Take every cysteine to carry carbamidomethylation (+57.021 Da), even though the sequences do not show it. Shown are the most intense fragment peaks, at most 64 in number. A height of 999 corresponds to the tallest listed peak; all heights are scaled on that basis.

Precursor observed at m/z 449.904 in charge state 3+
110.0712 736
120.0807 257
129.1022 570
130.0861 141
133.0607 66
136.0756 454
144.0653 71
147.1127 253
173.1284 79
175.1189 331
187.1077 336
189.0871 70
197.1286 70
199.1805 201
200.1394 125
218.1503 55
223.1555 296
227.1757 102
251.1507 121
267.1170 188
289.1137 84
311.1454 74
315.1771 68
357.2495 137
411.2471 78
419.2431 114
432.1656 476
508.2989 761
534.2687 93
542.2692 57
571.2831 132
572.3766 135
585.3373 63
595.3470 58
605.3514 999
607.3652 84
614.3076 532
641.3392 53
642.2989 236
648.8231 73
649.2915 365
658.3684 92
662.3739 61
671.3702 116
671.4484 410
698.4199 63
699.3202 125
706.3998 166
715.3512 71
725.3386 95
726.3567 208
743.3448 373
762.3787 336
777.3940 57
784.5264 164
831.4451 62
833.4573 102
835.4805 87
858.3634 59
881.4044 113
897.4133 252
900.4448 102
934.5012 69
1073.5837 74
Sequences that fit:
  DRCPITPPHVR (confidence 0.99)
Modified residues: only the fixed ones
Molecular formula: C57H94N20O16S
Monoisotopic mass: 1346.6877 Da
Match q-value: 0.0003
Neutral mass: 1346.690 Da
Annotation: H immonium 110.07; y1 175.12; y3 411.25; b3 432.17; y4 508.30; y5 605.35; a5 614.31; b5 642.30; y6 706.40; a6 715.35; b6-H2O 725.34; b6 743.34

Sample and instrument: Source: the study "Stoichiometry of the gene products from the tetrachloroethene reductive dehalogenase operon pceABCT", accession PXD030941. Peptides were generated by digestion with trypsin. The mass spectrometer was Orbitrap Exploris 480.